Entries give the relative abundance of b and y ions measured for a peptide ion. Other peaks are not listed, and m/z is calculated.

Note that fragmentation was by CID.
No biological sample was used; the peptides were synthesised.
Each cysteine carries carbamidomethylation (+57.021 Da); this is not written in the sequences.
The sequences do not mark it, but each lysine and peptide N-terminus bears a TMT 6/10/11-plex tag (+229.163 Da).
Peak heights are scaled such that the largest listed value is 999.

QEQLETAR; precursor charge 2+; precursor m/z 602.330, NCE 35
175.12	174	y1
238.63	29	y4^2
246.16	43	y2
347.20	579	y3
358.23	333	b1
359.20	101	y6^2
423.72	29	y7^2
476.25	130	y4
487.27	840	b2
589.33	188	y5
615.33	420	b3
717.39	536	y6
728.41	507	b4
846.43	434	y7
857.46	999	b5
958.50	304	b6
1029.54	391	b7

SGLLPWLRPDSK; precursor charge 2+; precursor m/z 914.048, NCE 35
317.20	50	b1
374.22	170	b2
376.28	100	y1
463.31	749	y2
487.31	589	b3
576.86	80	b8^2
578.33	20	y3
600.39	629	b4
614.36	110	y8^2
670.90	30	y9^2
675.39	230	y4
682.90	999	b10^2
697.44	40	b5
726.41	60	b11^2
727.44	20	y10^2
755.95	70	y11^2
831.49	100	y5
883.52	350	b6
944.57	60	y6
996.61	100	b7
1130.65	60	y7
1152.71	140	b8
1227.70	879	y8
1340.79	140	y9
1364.79	799	b10
1451.82	40	b11
1453.87	20	y10
1510.89	80	y11

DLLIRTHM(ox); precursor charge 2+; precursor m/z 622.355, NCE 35
303.11	20	y2
345.20	130	b1
404.16	10	y3
420.78	40	b5^2
458.28	60	b2
471.30	40	b6^2
539.83	999	b7^2
560.26	50	y4
571.37	90	b3
673.35	50	y5
684.45	50	b4
786.43	40	y6
840.55	30	b5
899.51	110	y7
941.60	20	b6
1078.66	30	b7

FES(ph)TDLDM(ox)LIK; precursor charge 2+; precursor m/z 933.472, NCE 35
376.28	906	y1
377.24	349	b1
432.76	46	y5^2
489.36	256	y2
506.28	279	b2
546.81	46	y7^2
597.34	46	y8^2
602.44	163	y3
673.28	70	b3
680.84	46	y9^2
749.48	999	y4
774.33	116	b4
864.51	349	y5
889.35	883	b5
977.59	534	y6
1002.44	186	b6
1092.62	93	y7
1117.47	558	b7
1193.66	302	y8
1264.50	46	b8
1360.66	116	y9
1377.58	93	b9
1490.67	279	b10

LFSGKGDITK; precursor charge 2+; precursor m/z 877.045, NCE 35
343.25	120	b1
376.28	170	y1
477.32	140	y2
490.32	110	b2
560.36	30	y6^2
577.35	70	b3
582.34	270	b7^2
588.87	40	y7^2
590.41	759	y3
632.39	90	y8^2
634.38	30	b4
638.89	20	b8^2
689.41	50	b9^2
705.43	250	y4
762.46	210	y5
991.63	130	b5
1048.66	60	b6
1119.71	60	y6
1163.68	999	b7
1176.74	120	y7
1263.77	170	y8
1276.77	90	b8
1377.81	80	b9
1410.84	190	y9

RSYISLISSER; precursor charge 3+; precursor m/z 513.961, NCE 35
175.12	280	y1
193.64	30	b1^2
237.16	70	b2^2
296.16	80	y5^2
304.16	60	y2
318.69	100	b3^2
352.70	40	y6^2
375.23	110	b4^2
386.27	30	b1
391.19	150	y3
396.22	70	y7^2
418.75	420	b5^2
452.76	110	y8^2
473.30	140	b2
475.29	490	b6^2
478.23	919	y4
531.83	480	b7^2
534.29	50	y9^2
575.35	330	b8^2
577.81	270	y10^2
591.31	629	y5
618.86	210	b9^2
636.37	70	b3
683.38	999	b10^2
704.39	180	y6
749.45	80	b4
791.43	340	y7
836.48	80	b5
904.51	50	y8
949.57	120	b6
1062.65	20	b7
1067.57	40	y9
1154.61	10	y10

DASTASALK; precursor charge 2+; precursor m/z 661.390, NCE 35
345.20	541	b1
376.28	999	y1
416.23	291	b2
489.36	500	y2
503.27	333	b3
560.40	416	y3
604.31	416	b4
675.35	416	b5
718.47	500	y5
762.38	291	b6
819.51	375	y6
833.42	416	b7
906.55	458	y7
946.50	500	b8
977.58	583	y8